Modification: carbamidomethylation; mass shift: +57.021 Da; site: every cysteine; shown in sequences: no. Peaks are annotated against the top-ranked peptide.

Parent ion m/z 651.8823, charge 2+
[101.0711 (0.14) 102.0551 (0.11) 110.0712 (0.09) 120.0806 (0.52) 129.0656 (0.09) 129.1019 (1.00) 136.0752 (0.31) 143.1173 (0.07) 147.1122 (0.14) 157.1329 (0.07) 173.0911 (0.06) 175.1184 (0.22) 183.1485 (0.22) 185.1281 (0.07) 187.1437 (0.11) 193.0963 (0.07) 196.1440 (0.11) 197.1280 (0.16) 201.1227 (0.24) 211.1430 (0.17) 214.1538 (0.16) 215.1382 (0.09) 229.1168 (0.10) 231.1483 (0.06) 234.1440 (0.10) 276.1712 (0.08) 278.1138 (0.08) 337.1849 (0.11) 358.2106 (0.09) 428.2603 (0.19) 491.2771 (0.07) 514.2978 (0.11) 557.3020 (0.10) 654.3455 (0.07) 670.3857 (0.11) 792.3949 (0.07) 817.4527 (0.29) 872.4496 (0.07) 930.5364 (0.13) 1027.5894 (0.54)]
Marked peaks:
175.1184,y1+
428.2603,y4+
557.3020,y5+
670.3857,y6+
817.4527,y7+
930.5364,y8+
1027.5894,y9+
514.2978,y9++
276.1712,b2+
358.2106,internal FPL
102.0551,immonium E
120.0806,immonium F
Candidate sequences:
#1 KFPLFLEGPVR	99%
PTMs: none | Molecular formula: C64H99N15O14 | Theoretical neutral mass: 1301.7496 Da | Bond coverage: 7 of 10 | From protein: Uncharacterized protein (PHATRDRAFT_54686, B7G2A6) | Residues: 959-969 | Organism: Phaeodactylum tricornutum | Precursor neutral mass: 1301.750 Da

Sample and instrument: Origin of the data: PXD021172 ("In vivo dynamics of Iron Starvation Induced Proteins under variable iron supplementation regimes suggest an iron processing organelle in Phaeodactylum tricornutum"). The sample under study is from Phaeodactylum tricornutum. Conditions of this sample: material: cells. The proteins underwent trypsin digestion. Acquisition was done on Q Exactive Plus.